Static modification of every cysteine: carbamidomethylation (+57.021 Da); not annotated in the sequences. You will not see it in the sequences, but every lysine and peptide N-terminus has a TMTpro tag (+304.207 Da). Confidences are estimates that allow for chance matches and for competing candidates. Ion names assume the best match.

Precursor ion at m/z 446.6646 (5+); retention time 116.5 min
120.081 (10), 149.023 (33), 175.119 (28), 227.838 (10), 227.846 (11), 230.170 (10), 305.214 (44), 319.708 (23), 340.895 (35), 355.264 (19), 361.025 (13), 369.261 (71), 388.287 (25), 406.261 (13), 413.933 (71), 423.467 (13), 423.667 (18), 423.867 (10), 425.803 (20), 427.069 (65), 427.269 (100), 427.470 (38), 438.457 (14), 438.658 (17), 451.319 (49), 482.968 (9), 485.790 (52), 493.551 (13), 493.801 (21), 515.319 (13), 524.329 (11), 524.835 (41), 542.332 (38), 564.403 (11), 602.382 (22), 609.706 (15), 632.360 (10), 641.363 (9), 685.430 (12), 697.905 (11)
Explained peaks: [(451.319, "y(1)"), (685.430, "y(3)"), (485.790, "y(5)++"), (542.332, "y(6)++"), (369.261, "b(1)++"), (425.803, "b(2)++"), (641.363, "y(8)-H3PO4++"), (697.905, "y(9)-H3PO4++"), (524.835, "b(4)-H3PO4++"), (427.069, "p-H3PO4^5"), (305.214, "intact tag"), (427.269, "p-H3PO4^5 iso1"), (427.470, "p-H3PO4^5 iso2")]
ID: KLS[Phospho]ELERPHK
P(correct): 99%
Modified residues: phosphorylation on S3
Elemental formula: C78[13C]21H169N20[15N]6O28P
Calculated monoisotopic mass: 2228.2864 Da
Explained intensity: 52%
Bond coverage: 6 of 9
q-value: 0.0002
Source protein: Elongin-A (ELOA, Q14241)
Organism: Homo sapiens
Order not shown by the fragments: S3-E4, E6-R7, P8-H9

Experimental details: The specimen is from Homo sapiens. The protease used was trypsin. How were the ions fragmented? By HCD.